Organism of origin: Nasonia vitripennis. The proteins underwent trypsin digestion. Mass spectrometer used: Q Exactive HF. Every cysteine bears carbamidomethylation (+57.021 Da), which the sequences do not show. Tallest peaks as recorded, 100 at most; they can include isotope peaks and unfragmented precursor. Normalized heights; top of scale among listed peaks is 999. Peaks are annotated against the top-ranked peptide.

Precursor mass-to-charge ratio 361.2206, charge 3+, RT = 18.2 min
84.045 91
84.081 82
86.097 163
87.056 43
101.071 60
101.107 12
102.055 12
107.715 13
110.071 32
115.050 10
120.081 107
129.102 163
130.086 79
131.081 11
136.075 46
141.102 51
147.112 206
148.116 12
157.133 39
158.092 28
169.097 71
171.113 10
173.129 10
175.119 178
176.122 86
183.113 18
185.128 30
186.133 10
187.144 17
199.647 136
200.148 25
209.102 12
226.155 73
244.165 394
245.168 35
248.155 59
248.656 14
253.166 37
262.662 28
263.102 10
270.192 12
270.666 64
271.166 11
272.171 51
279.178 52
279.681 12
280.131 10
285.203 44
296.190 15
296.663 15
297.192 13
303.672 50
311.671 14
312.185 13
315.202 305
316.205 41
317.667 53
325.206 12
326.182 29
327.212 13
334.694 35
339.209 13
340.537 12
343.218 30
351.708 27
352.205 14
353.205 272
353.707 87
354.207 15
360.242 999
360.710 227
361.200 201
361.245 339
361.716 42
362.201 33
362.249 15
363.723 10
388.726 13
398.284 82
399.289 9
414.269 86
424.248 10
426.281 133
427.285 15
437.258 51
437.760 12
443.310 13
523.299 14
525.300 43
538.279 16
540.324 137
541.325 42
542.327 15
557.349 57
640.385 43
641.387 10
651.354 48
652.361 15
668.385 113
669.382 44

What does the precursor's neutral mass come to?
M = (m/z − 1.00728) × 3 = 1080.640 Da.

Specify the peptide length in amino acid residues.
Length: 10 residues.

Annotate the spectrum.
- y1+, 147.11
- y2+, 244.17
- y3+, 315.20
- y4+, 414.27
- b2+, 270.19
- b3+, 327.21
- b4+, 426.28
- b5+, 540.32
- b5++, 270.67
- b6+, 668.39
- b6++, 334.69
- y1-H2O+, 129.10
- y1-NH3+, 130.09
- y2-H2O+, 226.16
- y3-H2O+, 297.19
- y5-NH3+, 525.30
- b2-NH3+, 253.17
- b5-NH3+, 523.30
- b6-NH3+, 651.35
- b6-NH3++, 326.18
- a4+, 398.28
- a6+, 640.39
- precursor++, 541.33
- internal AP-CO, 141.10
- internal AP, 169.10
- internal VA, 171.11
- immonium Q-NH3, 84.05
- immonium K-NH3, 84.08
- immonium L/I, 86.10
- immonium N, 87.06
- immonium Q, 101.07
- immonium K, 101.11
- y1+ 13C, 148.12
- y2+ 13C, 245.17
- b5++ 13C, 271.17
- y3+ 13C, 316.21
- a4+ 13C, 399.29
- b4+ 13C, 427.29
- a6+ 13C, 641.39
- b6-NH3+ 13C, 652.36
- b6+ 13C, 669.38

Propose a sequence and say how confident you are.
IRGVNQVAPK (confident)